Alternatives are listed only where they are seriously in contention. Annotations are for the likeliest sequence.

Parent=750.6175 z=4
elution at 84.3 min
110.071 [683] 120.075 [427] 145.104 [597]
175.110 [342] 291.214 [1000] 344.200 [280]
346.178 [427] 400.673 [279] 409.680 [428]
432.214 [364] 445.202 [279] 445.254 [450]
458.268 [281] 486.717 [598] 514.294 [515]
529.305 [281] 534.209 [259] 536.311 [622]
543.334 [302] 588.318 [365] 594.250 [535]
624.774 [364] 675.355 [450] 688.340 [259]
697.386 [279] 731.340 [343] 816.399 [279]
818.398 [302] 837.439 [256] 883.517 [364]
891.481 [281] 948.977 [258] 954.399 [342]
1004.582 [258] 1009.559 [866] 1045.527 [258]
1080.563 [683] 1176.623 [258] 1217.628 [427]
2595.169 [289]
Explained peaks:
110.071	immonium H
346.178	b2
400.673	b6-H2O++
409.680	b6++
445.254	b3
486.717	b8-H2O++
536.311	y4
594.250	b4
624.774	b10-H2O++
818.398	b14++
948.977	y17++
1080.563	y10
1217.628	y11
Peptide: [iTRAQ4plex]-NSVC[Methylthio]HSATIYANAIM[Oxidation]HAGTTVDTFLR
Certainty: 90%
PTMs: an iTRAQ 4-plex tag on the N-terminus, methylthio (MMTS) blocking on C4 and oxidation on M15
Chemical formula: C125[13C]3H203N36[15N]O40S3
Calculated mass: 2998.4221 Da
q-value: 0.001
Neutral mass: 2998.441 Da

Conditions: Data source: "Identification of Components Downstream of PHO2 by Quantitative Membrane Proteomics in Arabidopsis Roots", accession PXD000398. organism=Arabidopsis thaliana. Sample details: material: root; fraction: SCX fraction 48. The protease used was trypsin. Source instrument: TripleTOF 5600.